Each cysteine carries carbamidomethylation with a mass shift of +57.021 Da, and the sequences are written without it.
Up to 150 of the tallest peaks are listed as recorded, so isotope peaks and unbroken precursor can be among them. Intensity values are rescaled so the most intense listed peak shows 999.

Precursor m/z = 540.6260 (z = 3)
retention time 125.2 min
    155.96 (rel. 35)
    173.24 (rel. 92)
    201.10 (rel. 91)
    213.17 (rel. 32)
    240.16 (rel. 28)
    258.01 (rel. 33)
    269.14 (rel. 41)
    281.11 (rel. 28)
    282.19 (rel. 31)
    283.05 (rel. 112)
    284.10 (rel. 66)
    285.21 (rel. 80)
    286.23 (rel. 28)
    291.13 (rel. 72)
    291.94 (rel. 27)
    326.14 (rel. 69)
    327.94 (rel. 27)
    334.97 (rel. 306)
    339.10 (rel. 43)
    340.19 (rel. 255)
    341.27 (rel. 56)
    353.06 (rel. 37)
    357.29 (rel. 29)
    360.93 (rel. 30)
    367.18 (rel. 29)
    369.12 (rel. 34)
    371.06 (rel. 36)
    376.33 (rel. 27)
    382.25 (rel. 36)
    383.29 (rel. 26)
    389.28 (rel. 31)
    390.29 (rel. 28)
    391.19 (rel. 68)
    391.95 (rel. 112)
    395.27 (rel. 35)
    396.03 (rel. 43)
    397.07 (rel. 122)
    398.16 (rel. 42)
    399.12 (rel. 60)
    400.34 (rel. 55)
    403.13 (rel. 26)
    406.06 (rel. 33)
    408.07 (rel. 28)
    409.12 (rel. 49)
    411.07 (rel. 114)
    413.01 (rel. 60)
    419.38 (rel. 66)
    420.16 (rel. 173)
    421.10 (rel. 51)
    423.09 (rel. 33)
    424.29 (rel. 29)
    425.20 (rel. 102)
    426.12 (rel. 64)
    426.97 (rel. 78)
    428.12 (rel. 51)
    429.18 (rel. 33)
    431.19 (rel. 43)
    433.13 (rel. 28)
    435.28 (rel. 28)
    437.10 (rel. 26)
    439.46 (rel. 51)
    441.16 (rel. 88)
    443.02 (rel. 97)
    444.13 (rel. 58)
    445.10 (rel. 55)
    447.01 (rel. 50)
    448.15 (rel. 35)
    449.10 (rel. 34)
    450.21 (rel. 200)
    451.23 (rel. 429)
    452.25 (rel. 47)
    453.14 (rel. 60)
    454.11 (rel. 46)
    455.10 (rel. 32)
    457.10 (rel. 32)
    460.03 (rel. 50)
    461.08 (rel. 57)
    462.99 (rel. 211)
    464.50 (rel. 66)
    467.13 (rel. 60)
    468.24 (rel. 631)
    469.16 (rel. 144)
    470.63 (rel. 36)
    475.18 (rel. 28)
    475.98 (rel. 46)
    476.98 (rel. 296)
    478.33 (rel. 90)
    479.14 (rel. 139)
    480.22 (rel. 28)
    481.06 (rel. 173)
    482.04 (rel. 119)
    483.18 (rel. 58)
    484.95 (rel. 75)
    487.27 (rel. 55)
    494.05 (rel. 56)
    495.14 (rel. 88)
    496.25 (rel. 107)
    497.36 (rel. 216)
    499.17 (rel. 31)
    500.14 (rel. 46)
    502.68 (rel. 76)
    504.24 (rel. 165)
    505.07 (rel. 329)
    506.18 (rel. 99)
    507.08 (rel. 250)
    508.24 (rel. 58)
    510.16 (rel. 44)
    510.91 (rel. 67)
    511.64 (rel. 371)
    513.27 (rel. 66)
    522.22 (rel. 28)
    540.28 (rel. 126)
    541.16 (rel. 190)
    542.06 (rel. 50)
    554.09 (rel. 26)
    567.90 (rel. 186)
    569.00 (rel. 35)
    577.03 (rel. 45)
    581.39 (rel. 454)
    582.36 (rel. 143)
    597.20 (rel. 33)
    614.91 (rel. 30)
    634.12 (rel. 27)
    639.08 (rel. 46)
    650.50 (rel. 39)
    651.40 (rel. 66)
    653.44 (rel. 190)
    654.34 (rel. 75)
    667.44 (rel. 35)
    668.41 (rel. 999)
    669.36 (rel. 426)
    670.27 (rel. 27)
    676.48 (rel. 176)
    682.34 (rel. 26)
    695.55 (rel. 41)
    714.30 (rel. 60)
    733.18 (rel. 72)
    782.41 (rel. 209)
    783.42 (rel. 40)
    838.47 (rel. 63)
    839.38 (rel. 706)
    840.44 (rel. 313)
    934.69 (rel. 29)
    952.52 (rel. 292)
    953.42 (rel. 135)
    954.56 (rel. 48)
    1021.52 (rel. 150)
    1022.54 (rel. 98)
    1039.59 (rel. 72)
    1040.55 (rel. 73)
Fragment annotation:
ion	m/z
b2	213.17
y2	269.14
b3	326.14
y6(2+)	334.97
y3	340.19
b7(2+)	391.95
b8(2+) or y8(2+)	420.16
b4	441.16
y4-H2O	450.21
y4-NH3	451.23
y4-NH3+i	452.25
y4	468.24
y4+i	469.16
b9(2+)	476.98
b11-H2O(2+)	567.90
y5	581.39
y5+i	582.36
b6	653.44
b6+i	654.34
y6	668.41
y6+i	669.36
b13(2+)	676.48
b7	782.41
b7+i	783.42
y8	838.47
b8	839.38
b8+i	840.44
b9	952.52
b9+i	953.42
b10-H2O	1021.52
b10-H2O+i	1022.54
b10	1039.59
Best candidate: DPIDVIEGISLQALH - 99%
Theoretical neutral mass: 1618.8566 Da
Precursor mass error: -0.3 ppm
Explained intensity: 50%
From protein: Valine--tRNA ligase (vas2, O75005)
Residues: 662-676
Order taken from the database: D1-P2, V5-I6, L14-H15

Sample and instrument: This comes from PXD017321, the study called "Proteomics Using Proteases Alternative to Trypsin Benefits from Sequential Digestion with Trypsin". Organism: Schizosaccharomyces pombe OY26. Conditions of this sample: strain: oy26; material: whole cell lysate; extract: in-gel digest with AspN. Protease: Asp-N. Tandem mass spectra were obtained on LTQ Orbitrap Elite by means of CID fragmentation. Fragment masses are of low resolution, good to about 0.5 m/z.